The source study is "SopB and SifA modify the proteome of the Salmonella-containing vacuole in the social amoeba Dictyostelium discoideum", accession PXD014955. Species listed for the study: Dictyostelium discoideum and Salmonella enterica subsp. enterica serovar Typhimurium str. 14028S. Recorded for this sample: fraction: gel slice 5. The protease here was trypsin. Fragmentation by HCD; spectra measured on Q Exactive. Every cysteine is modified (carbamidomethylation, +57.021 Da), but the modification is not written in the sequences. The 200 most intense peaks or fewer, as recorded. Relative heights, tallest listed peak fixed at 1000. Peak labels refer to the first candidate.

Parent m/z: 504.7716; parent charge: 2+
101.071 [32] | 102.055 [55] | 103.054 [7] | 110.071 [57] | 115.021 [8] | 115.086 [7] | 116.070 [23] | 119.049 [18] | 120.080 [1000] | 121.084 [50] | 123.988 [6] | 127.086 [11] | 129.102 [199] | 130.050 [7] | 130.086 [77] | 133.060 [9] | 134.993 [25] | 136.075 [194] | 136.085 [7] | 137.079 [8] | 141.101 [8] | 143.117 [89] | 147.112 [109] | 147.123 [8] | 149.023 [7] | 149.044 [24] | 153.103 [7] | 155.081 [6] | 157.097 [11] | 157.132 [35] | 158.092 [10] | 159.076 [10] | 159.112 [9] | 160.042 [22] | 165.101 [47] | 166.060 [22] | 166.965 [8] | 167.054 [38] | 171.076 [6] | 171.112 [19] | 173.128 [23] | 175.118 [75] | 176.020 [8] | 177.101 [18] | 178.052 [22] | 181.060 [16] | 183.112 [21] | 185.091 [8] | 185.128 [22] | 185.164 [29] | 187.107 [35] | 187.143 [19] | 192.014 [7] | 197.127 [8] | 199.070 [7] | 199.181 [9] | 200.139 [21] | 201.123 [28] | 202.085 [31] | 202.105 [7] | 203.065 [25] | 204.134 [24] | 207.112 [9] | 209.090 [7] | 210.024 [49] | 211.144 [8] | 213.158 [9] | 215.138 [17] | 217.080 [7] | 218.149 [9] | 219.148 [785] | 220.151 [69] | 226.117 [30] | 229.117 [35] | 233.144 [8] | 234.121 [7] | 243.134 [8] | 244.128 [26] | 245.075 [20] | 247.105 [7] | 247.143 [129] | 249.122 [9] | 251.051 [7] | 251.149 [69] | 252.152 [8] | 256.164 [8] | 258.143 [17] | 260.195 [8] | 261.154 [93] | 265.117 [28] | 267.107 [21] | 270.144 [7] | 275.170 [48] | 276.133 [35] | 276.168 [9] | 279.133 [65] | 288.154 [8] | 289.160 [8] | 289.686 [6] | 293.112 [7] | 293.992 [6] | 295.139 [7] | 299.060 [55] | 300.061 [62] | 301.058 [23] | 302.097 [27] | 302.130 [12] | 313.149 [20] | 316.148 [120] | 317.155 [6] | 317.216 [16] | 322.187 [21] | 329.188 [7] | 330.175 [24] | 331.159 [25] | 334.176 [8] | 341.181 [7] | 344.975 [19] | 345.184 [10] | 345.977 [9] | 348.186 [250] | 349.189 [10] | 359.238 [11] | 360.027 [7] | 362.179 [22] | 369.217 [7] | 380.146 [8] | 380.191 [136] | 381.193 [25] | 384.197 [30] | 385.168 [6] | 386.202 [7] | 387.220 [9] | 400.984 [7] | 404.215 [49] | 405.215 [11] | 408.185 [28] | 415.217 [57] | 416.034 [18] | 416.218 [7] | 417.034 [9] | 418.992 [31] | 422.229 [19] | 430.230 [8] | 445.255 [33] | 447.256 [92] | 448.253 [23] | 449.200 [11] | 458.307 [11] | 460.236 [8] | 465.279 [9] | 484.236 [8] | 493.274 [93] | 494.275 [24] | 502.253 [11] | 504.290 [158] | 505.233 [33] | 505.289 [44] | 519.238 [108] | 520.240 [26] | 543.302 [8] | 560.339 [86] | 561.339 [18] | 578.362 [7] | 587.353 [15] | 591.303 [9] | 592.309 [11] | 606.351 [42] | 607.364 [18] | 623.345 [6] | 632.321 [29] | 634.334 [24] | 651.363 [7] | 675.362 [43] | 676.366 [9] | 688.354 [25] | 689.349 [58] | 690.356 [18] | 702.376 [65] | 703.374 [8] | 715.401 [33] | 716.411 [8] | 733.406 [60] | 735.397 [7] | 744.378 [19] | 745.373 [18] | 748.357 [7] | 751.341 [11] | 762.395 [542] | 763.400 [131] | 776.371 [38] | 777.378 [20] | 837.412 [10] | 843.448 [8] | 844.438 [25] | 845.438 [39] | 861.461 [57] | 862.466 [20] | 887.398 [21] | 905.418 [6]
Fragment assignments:
ion	m/z
immonium F	120.080
a2	219.148
y7	762.395
y3	348.186
y1-H2O	129.102
y7 iso1	763.400
b2	247.143
internal SDL	316.148
y1	147.112
y2	261.154
y4	447.256
y5	560.339
y1-NH3	130.086
a2 iso1	220.151
internal VSDL	415.217
y8	861.461
immonium F iso1	121.084
y6	675.362
internal VS	187.107
internal DL	229.117
internal LV-CO	185.164
internal DL-CO	201.123
y2-NH3	244.128
y8-NH3	844.438
y3-NH3	331.159
internal SD	203.065
y3-H2O	330.175
y8 iso1	862.466
y8-H2O^2+	422.229
y7-H2O	744.378
y5 iso1	561.339
b4	449.200
y3 iso1	349.189
internal LV	213.158
internal VS-CO	159.112
y6 iso1	676.366
b3	334.176
y4-NH3	430.230
y8-H2O	843.448
internal VSDL iso1	416.218
internal SDL iso1	317.155
Top hit: FVSDLVSNK
Assignment confidence: very high
Not ruled out: nothing close
Modifications: none | Calculated monoisotopic mass: 1007.5288 Da | Error: -0.1 ppm | Matched intensity: 54% | From protein: 26S proteasome non-ATPase regulatory subunit 12 (psmD12, Q54UJ0) | Residues: 383-391 | Species: Dictyostelium discoideum
Likely also present: IHELIQSGIDEGAK/3 at m/z 503.94, with y2 218.149, b2 251.149, y3 275.170, b3 380.191, b4 493.274, y5 519.238, y6 632.321, y8 776.371